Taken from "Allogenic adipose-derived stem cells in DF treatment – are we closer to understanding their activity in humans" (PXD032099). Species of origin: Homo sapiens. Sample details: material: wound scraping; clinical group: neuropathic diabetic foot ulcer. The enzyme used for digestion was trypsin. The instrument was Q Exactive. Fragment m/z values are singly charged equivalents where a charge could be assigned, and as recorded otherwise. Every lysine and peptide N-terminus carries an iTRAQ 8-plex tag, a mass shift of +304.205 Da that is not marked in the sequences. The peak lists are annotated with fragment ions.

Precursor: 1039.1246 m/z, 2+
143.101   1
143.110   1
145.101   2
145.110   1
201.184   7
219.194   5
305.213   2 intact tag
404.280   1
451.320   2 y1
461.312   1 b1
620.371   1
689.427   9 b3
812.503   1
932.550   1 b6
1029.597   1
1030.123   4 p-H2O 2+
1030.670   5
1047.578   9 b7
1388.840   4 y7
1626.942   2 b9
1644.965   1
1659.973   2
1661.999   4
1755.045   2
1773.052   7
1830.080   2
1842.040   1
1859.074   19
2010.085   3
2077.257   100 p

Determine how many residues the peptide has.
It contains 10 residues.

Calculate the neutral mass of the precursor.
In daltons, 2076.235, from (m/z − 1.00728) × 2.

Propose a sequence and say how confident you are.
RLDGSVDFKK, probability 99%